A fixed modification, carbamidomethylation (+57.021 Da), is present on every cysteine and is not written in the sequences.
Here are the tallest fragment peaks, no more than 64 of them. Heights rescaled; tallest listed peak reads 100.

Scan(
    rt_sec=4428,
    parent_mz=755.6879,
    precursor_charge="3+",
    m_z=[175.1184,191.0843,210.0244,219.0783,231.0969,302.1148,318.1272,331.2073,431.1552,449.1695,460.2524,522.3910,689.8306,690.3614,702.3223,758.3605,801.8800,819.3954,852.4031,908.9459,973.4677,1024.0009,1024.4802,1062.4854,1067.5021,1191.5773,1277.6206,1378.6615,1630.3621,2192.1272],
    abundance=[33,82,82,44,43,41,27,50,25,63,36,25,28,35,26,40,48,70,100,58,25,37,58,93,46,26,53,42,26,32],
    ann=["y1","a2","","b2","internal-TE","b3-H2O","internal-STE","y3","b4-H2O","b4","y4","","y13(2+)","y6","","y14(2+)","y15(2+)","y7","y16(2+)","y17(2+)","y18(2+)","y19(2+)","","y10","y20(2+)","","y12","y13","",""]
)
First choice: MSTEITSHTSKGGEEMVEGVR [very high]
Elemental formula: C91H153N27O36S2; Share of listed intensity explained: 80%; Protein: Uncharacterized protein (C3747_146g35, A0A2V2W7M5); Protein's organism: Trypanosoma cruzi; Precursor neutral mass: 2264.042 Da

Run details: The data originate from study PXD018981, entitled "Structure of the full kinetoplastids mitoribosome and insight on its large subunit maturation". Species listed for the study: Leishmania tarentolae and Trypanosoma cruzi cruzi. Digestion of the proteins employed trypsin. These spectra were measured on Q Exactive.